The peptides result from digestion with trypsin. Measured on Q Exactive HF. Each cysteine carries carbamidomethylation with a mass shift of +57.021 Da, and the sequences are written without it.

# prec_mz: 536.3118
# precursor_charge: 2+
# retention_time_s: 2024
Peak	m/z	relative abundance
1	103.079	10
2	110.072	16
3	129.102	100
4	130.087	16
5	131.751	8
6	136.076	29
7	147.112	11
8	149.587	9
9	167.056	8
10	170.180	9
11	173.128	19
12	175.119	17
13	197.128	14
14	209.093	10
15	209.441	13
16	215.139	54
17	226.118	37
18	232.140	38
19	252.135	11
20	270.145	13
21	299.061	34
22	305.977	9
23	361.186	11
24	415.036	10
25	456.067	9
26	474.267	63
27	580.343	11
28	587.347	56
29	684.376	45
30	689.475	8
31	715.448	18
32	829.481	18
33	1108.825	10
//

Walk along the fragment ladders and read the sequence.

Given a precursor m/z of 536.3118 and a charge of 2+, the neutral mass equals 1070.609 Da.

Stepping through the y ions from the C-terminus, beginning from water plus a proton (19.018):
y1 175.119: +156.101 = R
y2 232.140: +57.021 = G
y3 361.186: +129.046 = E
y4 474.267: +113.081 = L/I
y5 587.347: +113.080 = L/I
y6 715.448: +128.101 = K
y7 829.481: +114.033 = N
Spacing between the final y ion and MH+: 242.14 = a gap (could be E + L/I, or K + N, in either order)

Reading, N- to C-terminus: (242.14 Da)NKLLEGR (unresolved stretches are given as masses). L is written for L/I.

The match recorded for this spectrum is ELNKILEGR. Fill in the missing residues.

Gap 242.14 -> EL (242.127)
Total: 1070.608 Da calculated, 1070.609 Da from the precursor.

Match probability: 99%
What each peak is:
m/z 175.119: y(1)
m/z 215.139: a(2)
m/z 232.140: y(2)
m/z 361.186: y(3)
m/z 474.267: y(4)
m/z 580.343: b(5)-H2O
m/z 587.347: y(5)
m/z 715.448: y(6)
m/z 829.481: y(7)